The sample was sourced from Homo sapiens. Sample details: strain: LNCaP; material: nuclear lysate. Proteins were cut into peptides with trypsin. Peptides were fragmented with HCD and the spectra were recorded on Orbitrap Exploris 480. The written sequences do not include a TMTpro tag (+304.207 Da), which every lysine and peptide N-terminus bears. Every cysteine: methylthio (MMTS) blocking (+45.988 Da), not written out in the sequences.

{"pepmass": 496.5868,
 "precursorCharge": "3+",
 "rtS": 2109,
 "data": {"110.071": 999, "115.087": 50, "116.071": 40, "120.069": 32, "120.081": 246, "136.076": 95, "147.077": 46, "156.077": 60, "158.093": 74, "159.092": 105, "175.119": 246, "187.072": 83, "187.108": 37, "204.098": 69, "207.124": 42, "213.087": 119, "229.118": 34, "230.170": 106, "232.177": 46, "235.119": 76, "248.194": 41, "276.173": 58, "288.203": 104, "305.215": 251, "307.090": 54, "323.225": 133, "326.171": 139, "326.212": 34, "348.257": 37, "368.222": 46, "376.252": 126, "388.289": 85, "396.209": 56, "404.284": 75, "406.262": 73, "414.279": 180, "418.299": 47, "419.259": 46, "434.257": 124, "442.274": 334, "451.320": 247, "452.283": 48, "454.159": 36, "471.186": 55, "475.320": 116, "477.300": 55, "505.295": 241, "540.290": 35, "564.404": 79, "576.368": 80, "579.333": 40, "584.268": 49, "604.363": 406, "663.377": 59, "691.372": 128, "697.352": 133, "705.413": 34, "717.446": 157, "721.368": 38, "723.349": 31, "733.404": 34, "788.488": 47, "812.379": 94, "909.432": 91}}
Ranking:
1. HHPDLIFCR [high]
Modifications: only the fixed ones | Formula: C60[13C]7H103N17[15N]2O15S2 | Theoretical neutral mass: 1486.7498 Da | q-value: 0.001 | Order not fixed by the main ion series: F7-C8
Peak identities:
110.07  immonium H
120.08  immonium F
158.09  y1-NH3
175.12  y1
305.22  tag ion
307.09  y2-NH3
326.17  int. PDL
396.21  b4^2
414.28  a1
442.27  b1
454.16  y3-NH3
471.19  y3
579.33  b2
584.27  y4
697.35  y5
812.38  y6
909.43  y7